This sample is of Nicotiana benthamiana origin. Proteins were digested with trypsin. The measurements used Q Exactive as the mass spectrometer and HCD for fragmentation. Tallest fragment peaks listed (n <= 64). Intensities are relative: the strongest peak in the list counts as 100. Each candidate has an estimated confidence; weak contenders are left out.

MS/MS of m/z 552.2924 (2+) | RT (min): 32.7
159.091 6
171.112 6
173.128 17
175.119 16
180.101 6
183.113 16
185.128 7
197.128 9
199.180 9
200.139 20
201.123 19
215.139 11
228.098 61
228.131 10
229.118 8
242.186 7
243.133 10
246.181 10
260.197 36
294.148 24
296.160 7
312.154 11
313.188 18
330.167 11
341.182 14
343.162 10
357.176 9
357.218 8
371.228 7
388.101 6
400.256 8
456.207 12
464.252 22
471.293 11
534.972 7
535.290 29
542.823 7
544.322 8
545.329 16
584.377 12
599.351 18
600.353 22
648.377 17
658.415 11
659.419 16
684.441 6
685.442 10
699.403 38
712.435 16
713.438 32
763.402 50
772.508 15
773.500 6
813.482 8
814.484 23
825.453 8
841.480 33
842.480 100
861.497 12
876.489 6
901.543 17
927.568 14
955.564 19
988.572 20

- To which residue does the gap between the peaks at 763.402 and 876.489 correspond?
  They sit 113.087 apart, and that matches leucine or isoleucine (L/I) (residue mass 113.084).

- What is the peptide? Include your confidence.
  1. (ac)-ANIDIAGIM(ox)K [99%]

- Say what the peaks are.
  {"b2": 228.098, "y7": 763.402, "y7-CH4SO": 699.403, "y5": 535.290, "y2": 294.148, "y4": 464.252, "a3": 313.188, "y6": 648.377, "b3": 341.182, "b4": 456.207, "y6-CH4SO": 584.377, "y5-CH4SO": 471.293, "int NID": 343.162, "int DIAG": 357.176, "y4-CH4SO": 400.256, "y8": 876.489}

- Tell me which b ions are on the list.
  b2, b3 and b4.

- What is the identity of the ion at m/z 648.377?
  m/z 648.377 = y6; the last 6 residues (IAGIMK), charge 1+.